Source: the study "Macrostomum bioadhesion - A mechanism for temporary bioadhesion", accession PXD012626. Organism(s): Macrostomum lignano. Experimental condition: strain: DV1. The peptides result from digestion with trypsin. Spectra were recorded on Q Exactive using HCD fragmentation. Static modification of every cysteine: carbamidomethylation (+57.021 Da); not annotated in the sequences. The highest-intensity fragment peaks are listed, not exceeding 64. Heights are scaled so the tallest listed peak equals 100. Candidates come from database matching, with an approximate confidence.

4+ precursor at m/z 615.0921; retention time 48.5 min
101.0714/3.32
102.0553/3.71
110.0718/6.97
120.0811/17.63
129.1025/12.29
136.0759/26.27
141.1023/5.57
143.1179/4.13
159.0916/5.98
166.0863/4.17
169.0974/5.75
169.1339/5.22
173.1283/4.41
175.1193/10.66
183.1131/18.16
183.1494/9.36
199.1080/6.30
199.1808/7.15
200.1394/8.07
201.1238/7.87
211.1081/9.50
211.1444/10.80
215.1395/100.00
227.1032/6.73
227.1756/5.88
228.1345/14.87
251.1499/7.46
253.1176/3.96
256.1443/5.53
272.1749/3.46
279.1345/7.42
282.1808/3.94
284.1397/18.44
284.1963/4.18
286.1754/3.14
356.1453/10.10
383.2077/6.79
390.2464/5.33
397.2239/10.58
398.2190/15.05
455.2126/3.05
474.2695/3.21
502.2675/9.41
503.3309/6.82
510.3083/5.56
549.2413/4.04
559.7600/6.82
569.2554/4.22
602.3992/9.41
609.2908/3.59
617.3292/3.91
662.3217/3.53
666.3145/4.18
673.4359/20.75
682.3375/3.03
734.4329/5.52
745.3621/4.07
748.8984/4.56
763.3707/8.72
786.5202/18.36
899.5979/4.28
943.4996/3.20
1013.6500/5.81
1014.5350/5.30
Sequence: LNPAEHNLTPEEVNILAVISKR (99%)
Modifications: none
Explained intensity: 28%
Backbone bonds with an ion: 11 of 21
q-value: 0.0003
Residues the ladder does not order: L1-N2, P3-H6, N7-T9, P10-V13, S20-K21
Ion assignments:
* 175.1193 = y1
* 390.2464 = y3
* 503.3309 = y4
* 602.3992 = y5
* 673.4359 = y6
* 786.5202 = y7
* 899.5979 = y8
* 1013.6500 = y9
* 734.4329 = y13++
* 228.1345 = b2
* 662.3217 = b6
* 211.1081 = b2-NH3
* 200.1394 = a2
* 284.1963 = LAV internal
* 356.1453 = PEE internal
* 455.2126 = PEEV internal
* 549.2413 = PAEHN internal
* 569.2554 = PEEVN internal
* 682.3375 = PEEVNI internal
* 102.0553 = immonium E
* 110.0718 = immonium H